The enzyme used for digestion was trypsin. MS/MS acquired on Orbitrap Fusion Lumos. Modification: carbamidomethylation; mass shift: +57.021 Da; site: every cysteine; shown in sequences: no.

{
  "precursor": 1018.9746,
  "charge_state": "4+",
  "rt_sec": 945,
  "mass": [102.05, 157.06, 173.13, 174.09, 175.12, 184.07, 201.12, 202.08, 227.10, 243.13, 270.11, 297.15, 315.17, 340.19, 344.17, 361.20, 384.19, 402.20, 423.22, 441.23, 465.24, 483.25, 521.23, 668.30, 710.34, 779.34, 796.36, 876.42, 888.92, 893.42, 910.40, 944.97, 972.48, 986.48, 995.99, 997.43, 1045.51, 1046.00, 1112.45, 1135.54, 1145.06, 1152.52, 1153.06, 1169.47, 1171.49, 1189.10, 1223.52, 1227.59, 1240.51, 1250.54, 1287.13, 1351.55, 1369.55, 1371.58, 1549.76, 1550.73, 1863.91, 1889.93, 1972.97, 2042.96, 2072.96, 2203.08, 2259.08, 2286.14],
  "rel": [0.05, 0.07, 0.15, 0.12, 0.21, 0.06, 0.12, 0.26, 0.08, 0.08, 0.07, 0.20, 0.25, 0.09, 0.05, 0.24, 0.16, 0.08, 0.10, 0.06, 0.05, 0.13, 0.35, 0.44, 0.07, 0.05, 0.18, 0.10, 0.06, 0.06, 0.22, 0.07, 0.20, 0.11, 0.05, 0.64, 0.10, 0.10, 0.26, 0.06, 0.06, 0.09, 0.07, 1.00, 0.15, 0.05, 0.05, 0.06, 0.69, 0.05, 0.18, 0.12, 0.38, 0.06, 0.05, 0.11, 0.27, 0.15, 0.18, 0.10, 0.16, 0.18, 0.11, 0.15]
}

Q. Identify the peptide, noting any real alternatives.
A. NSISVLDYPHCVVHELPELTAESLEAGDSNQFCWR [confident]

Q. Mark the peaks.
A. 102.05 imm E, 173.13 int. SI-CO, 174.09 a2+, 175.12 y1+, 184.07 b2-H2O+, 201.12 int. SI, 202.08 b2+, 227.10 int. PE, 243.13 int. EL, 297.15 b3-H2O+, 315.17 b3+, 340.19 int. ELP, 344.17 y2-NH3+, 361.20 y2+, 384.19 b4-H2O+, 402.20 b4+, 441.23 int. PELT, 465.24 int. VVHE, 483.25 b5-H2O+, 521.23 y3+, 668.30 y4+, 796.36 y5+, 910.40 y6+, 997.43 y7+, 1045.51 b18++, 1112.45 y8+, 1169.47 y9+, 1240.51 y10+, 1287.13 b23-H2O++, 1351.55 y11-H2O+, 1369.55 y11+, 1863.91 b16+, 2072.96 b18-NH3+, 2203.08 b19+, 2286.14 b20-H2O+